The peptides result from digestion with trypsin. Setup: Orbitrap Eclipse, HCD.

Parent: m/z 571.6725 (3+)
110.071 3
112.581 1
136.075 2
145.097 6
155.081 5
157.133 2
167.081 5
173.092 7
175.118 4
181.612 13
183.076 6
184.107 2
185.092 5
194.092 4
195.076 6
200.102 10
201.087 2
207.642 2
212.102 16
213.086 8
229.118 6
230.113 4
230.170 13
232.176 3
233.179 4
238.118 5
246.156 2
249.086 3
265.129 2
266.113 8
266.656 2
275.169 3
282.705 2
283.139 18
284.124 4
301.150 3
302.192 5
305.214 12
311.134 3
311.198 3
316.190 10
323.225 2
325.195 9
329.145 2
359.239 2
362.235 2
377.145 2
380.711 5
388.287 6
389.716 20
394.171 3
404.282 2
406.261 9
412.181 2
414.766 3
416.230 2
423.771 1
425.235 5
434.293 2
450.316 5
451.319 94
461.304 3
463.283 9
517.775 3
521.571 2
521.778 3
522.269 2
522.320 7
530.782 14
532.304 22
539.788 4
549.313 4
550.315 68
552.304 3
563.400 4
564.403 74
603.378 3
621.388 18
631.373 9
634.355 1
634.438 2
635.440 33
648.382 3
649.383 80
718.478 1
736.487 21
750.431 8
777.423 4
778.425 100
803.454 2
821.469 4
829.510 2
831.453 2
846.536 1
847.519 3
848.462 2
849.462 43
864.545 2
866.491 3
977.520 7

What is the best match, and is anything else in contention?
{"[+304.2071]-TGSVEAQTALK[+304.2071]": "99%"}

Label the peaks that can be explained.
451.32  y1
564.40  y2
282.71  y2 2+
635.44  y3
736.49  y4
864.55  y5
406.26  b1
463.28  b2
550.32  b3
649.38  b4
778.43  b5
849.46  b6
977.52  b7
434.29  y1-NH3
718.48  y4-H2O
846.54  y5-H2O
847.52  y5-NH3
423.77  y5-H2O 2+
532.30  b3-H2O
631.37  b4-H2O
831.45  b6-H2O
522.32  a3
621.39  a4
750.43  a5
821.47  a6
145.10  int TA-CO
155.08  int TA-H2O
173.09  int TA
183.08  int EA-H2O
200.10  int AQ
201.09  int EA
212.10  int QT-H2O
229.12  int VE
230.11  int QT
283.14  int AQT-H2O
301.15  int AQT
311.13  int EAQ-H2O
329.15  int EAQ
305.21  tag ion

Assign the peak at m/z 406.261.
The ion b1 gives the peak at m/z 406.261; it corresponds to the first residue (T), charge 1+.